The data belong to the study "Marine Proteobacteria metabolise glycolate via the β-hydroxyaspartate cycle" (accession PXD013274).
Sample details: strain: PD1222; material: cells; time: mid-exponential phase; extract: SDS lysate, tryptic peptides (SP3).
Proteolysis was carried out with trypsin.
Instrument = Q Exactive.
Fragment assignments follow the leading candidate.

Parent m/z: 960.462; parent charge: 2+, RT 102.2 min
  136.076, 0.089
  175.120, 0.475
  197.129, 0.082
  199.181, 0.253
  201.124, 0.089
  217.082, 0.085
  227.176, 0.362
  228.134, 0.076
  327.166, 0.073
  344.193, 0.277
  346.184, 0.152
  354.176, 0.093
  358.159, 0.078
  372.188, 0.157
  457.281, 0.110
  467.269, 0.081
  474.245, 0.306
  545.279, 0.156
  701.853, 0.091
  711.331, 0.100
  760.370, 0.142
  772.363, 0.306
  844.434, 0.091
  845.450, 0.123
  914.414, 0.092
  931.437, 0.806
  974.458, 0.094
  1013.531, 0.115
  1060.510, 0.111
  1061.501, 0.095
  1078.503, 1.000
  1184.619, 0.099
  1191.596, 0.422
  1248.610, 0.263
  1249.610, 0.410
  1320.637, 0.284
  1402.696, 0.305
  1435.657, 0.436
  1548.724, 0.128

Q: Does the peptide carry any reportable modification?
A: None.

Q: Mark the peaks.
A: 175.120 -> y1+ +R, 346.184 -> y3+ +GN, 474.245 -> y5+ +GA, 545.279 -> y6+ +A, 760.370 -> y8+ +NT, 931.437 -> y10+ +GN, 1078.503 -> y11+ +F, 1191.596 -> y12+ +L, 1320.637 -> y13+ +E, 1435.657 -> y14+ +D, 372.188 -> b5+, 914.414 -> y10-NH3+, 354.176 -> b5-H2O+, 711.331 -> b8-H2O+, 344.193 -> a5+, 199.181 -> int. LL-CO, 227.176 -> int. LL, 228.134 -> int. GGL, 358.159 -> int. LDE

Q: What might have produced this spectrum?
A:
- GSGGLLDELFGNNTAGAGNR (99%)

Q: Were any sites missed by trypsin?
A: No site was missed.